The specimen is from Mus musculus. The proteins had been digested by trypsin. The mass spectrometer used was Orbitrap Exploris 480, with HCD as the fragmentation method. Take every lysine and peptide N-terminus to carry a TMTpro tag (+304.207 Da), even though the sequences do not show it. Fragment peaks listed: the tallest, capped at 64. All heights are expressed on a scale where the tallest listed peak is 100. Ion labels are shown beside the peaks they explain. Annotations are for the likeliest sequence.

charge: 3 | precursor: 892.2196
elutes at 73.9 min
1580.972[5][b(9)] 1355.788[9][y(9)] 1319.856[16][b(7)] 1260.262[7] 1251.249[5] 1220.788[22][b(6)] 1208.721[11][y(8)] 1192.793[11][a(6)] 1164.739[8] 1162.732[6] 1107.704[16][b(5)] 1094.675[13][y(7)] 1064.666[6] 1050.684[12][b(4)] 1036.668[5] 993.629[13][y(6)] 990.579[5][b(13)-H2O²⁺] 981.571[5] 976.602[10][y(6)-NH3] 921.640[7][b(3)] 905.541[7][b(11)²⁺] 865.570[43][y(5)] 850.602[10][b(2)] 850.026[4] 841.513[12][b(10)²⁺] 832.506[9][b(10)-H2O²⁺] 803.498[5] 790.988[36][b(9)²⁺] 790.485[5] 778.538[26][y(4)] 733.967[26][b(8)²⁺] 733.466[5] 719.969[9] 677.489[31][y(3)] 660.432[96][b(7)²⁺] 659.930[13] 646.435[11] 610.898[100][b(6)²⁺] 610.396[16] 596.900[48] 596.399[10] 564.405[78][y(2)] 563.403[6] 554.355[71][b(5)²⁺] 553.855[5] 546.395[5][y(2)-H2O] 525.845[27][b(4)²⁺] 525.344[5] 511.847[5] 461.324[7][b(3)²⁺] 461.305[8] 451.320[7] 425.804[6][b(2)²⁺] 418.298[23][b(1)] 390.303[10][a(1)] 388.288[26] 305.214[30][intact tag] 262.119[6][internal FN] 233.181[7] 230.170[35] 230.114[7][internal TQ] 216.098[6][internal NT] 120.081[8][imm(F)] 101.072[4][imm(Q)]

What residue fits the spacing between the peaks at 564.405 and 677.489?
Subtraction gives 113.084, which matches the residue mass of leucine or isoleucine (L/I) (113.084).

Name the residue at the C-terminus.
Leucine or isoleucine [L/I].

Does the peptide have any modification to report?
None.

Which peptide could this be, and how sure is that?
{"IKAEGIVFNTQSTIKL": 0.99}

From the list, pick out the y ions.
y2, y3, y4, y5, y6, y7, y8 and y9.

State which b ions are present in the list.
b1, b2, b3, b4, b5, b6, b7, b8, b9, b10 and b11.